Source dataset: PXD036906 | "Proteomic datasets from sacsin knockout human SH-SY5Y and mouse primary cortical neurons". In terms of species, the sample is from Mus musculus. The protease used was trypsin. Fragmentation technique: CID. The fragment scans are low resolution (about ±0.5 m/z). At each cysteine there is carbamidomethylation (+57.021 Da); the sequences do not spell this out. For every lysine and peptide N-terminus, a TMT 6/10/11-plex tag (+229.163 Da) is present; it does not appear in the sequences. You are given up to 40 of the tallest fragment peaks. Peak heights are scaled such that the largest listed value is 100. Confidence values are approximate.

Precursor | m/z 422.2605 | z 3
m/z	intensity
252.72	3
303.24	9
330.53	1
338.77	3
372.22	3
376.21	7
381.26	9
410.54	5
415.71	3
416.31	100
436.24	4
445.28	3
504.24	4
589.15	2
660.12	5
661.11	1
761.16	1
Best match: YPVATQK - 99%
Mods: only the fixed ones
Molecular formula: C53[13C]8H99N11[15N]2O15
Calculated mass: 1263.7593 Da
Matched intensity: 95%
Bonds covered: 4 of 6
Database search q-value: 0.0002
Protein's organism: Mus musculus
Fragment assignments:
| m/z | ion |
|---|---|
| 416.31 | p-H2O³⁺ |
| 303.24 | y(3)²⁺ |
| 381.26 | b(5)²⁺ |
| 376.21 | y(1) |
| 660.12 | b(4) |
| 504.24 | y(2) |
| 436.24 | b(6)-H2O²⁺ |
| 445.28 | b(6)²⁺ |
| 252.72 | y(2)²⁺ |
| 372.22 | b(5)-H2O²⁺ |
| 338.77 | y(4)²⁺ |
| 589.15 | b(3) |
| 661.11 | b(4) isotope |
| 761.16 | b(5) |